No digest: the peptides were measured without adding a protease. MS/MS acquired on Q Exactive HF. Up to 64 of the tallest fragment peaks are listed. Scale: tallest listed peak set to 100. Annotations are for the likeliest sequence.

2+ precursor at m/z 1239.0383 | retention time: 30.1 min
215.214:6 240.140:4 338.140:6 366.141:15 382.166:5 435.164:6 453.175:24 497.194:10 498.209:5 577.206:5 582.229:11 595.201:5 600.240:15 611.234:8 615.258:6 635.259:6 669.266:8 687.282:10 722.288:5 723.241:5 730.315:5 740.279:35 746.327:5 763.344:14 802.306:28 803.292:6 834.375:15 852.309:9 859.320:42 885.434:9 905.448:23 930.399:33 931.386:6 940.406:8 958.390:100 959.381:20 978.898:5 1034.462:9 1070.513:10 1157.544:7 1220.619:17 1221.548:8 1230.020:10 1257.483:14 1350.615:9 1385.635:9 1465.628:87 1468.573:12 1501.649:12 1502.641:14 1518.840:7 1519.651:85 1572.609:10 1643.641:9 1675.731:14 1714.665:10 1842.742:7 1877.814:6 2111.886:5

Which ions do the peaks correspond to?
635.259 y6, 763.344 y7, 905.448 y9, 1034.462 y10, 1877.814 y19, 366.141 b3, 453.175 b4, 600.240 b5, 687.282 b6, 802.306 b7, 859.320 b8, 958.390 b9, 1257.483 b12, 746.327 y7-17, 1501.649 y15-18, 1502.641 y15-17, 930.399 y19-18^2+, 435.164 b4-18, 582.229 b5-18, 669.266 b6-18, 338.140 a3, 1230.020 p-18^2+, 615.258 int(PSDSVE)

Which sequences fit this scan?
(ac)-ADHSFSDGVPSDSVEAAKNASNTE, 0.99

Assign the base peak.
At m/z 958.390: b9, corresponding to the first 9 residues (ADHSFSDGV), charge 1+.

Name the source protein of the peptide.
Nucleosome assembly protein 1-like 4 (NAP1L4, Q99733), residues 2 to 25.

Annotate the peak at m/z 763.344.
m/z 763.344 is labelled y7, which refers to the last 7 residues (KNASNTE), charge 1+.